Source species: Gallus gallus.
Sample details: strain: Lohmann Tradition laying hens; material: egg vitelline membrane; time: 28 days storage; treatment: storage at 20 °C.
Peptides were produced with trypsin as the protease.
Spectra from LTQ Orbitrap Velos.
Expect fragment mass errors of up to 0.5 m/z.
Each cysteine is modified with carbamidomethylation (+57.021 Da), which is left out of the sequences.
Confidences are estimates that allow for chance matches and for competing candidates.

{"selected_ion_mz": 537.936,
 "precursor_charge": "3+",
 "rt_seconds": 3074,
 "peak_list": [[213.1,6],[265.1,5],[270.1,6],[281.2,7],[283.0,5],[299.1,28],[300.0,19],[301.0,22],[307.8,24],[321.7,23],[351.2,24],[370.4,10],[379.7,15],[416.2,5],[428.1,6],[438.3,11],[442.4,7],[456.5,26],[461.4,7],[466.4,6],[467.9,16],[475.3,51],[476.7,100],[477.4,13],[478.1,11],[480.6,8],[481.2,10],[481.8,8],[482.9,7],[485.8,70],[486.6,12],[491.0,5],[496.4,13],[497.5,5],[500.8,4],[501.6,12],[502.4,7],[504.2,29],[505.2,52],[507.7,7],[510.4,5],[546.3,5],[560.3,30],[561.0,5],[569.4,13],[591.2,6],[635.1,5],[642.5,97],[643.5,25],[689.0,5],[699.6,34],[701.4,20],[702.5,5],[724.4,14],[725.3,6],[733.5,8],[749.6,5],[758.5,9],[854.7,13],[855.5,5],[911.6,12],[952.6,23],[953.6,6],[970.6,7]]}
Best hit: VRLCLPDGPEPCAK
Reliability: firm
Modifications: only the fixed ones
Molecular formula: C68H114N20O21S2
Backbone bonds with an ion: 6 of 13
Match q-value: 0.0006
Peak assignments: 321.7 b5^2 | 351.2 y6^2 or b3-18 | 370.4 b6^2 | 379.7 y7^2 | 456.5 b8^2 | 475.3 y4 | 485.8 y9^2 | 505.2 b9^2 or y13^3 | 560.3 b10-18^2 | 569.4 b10^2 | 642.5 b5 | 643.5 b5 13C | 701.4 y6 | 702.5 y6 13C | 724.4 b13-18^2 | 733.5 b13^2 | 758.5 y7 | 854.7 b7 | 855.5 b7 13C | 911.6 b8 | 970.6 y9